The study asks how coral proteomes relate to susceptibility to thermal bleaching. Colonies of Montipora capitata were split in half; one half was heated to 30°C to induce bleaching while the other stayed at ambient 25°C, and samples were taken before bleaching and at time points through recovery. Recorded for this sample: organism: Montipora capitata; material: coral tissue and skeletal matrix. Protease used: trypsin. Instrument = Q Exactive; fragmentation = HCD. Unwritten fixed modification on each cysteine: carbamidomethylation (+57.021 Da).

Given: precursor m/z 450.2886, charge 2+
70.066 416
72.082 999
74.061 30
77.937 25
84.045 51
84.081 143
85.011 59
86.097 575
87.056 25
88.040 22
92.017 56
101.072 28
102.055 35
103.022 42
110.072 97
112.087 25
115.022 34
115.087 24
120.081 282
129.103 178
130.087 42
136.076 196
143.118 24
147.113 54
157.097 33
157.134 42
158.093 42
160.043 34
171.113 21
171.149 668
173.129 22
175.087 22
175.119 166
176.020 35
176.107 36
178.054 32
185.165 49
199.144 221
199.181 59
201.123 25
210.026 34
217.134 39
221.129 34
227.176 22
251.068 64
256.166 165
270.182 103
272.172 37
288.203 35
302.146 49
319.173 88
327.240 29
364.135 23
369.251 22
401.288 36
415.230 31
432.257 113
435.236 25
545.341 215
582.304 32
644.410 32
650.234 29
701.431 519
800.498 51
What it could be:
* VVGVLLGSR	99%
Mods: none
Theoretical neutral mass: 898.5600 Da
Mass error: +2.9 ppm
Intensity explained: 65%
Bonds covered: 7 of 8
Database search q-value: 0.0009
Fragment ions:
70.066 416 n/a
72.082 999 immonium V
74.061 30 n/a
77.937 25 n/a
84.045 51 n/a
84.081 143 n/a
85.011 59 n/a
86.097 575 immonium L/I
87.056 25 n/a
88.040 22 n/a
92.017 56 n/a
101.072 28 n/a
102.055 35 n/a
103.022 42 n/a
110.072 97 n/a
112.087 25 immonium R-NH3
115.022 34 n/a
115.087 24 n/a
120.081 282 n/a
129.103 178 internal VG-CO
130.087 42 n/a
136.076 196 n/a
143.118 24 internal LG-CO
147.113 54 n/a
157.097 33 internal VG
157.134 42 n/a
158.093 42 y1-NH3+
160.043 34 n/a
171.113 21 internal LG
171.149 668 a2+
173.129 22 n/a
175.087 22 n/a
175.119 166 y1+
176.020 35 n/a
176.107 36 n/a
178.054 32 n/a
185.165 49 n/a
199.144 221 b2+
199.181 59 internal LL-CO
201.123 25 n/a
210.026 34 n/a
217.134 39 n/a
221.129 34 n/a
227.176 22 internal LL
251.068 64 n/a
256.166 165 b3+
270.182 103 internal GVL
272.172 37 n/a
288.203 35 n/a
302.146 49 y3-NH3+
319.173 88 y3+
327.240 29 n/a
364.135 23 n/a
369.251 22 internal VGVL
401.288 36 n/a
415.230 31 y4-NH3+
432.257 113 y4+
435.236 25 n/a
545.341 215 y5+
582.304 32 n/a
644.410 32 y6+
650.234 29 n/a
701.431 519 y7+
800.498 51 y8+